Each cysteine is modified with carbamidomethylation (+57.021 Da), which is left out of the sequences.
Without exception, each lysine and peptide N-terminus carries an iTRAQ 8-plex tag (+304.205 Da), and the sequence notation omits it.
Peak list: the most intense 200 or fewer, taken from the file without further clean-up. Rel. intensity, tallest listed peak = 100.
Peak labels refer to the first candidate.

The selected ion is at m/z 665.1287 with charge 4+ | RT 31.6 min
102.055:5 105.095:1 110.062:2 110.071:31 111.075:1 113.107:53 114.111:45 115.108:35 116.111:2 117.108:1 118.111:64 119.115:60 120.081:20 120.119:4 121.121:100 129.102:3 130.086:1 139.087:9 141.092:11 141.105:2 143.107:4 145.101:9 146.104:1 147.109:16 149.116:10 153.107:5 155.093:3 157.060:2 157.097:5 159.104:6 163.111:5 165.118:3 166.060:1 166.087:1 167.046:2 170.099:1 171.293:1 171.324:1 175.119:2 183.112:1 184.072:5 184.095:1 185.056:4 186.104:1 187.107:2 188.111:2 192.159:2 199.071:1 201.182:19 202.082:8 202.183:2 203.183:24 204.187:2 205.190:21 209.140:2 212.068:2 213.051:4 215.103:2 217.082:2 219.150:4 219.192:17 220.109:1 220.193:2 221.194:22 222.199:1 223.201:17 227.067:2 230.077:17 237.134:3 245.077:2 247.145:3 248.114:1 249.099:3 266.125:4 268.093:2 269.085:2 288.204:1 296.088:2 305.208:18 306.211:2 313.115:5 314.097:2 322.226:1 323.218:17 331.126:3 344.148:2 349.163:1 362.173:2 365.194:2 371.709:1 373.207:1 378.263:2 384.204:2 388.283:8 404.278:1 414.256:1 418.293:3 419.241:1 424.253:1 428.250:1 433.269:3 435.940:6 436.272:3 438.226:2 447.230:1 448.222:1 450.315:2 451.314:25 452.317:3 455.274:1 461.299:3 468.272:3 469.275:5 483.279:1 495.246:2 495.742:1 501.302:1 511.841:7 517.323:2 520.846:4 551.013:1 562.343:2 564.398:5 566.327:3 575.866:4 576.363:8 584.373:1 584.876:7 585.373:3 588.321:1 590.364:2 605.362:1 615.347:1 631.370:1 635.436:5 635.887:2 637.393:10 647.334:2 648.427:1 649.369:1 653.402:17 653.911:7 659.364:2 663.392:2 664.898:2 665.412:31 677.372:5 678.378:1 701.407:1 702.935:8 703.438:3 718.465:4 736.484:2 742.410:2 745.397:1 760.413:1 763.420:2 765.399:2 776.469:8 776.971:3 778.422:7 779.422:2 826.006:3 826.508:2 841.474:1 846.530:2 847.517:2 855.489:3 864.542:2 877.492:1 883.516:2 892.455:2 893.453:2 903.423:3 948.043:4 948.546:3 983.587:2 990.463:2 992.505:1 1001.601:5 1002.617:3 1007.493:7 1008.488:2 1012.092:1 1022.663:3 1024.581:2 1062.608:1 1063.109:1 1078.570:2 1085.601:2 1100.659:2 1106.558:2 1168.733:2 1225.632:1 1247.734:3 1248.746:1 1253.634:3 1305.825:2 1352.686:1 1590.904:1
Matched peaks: 121.121 reporter, 118.111 reporter, 119.115 reporter, 113.107 reporter, 114.111 reporter, 115.108 reporter, 110.071 H immonium, 451.314 y1, 635.436 y3, 1001.601 y6, 564.398 y2, 102.055 E immonium, 718.465 y4-H2O, 120.119 reporter, 1247.734 y8, 452.317 y1+i, 1100.659 y7, 736.484 y4, 846.530 y5-H2O, 116.111 reporter, 847.517 y5-NH3, 983.587 y6-H2O, 864.542 y5, 1063.109 y13²⁺+i, 111.075 H immonium+i, 1062.608 y13²⁺, 1248.746 y8+i, 1012.092 y12²⁺, 117.108 reporter, 501.302 y6²⁺
Candidates, best first:
#1 NDTKEDVFVHQTAIK, 0.90
Modified residues: only the fixed ones | Formula: C97[13C]21H193N30[15N]3O35 | Error: -3.6 ppm

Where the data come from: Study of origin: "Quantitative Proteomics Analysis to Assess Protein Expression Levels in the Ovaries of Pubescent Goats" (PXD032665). Taxon: Capra hircus. The sample: strain: Anhui white goat; material: ovary; itraq mix: prepubertal and pubertal ovaries. Enzyme: trypsin. Instrument of acquisition: Q Exactive HF.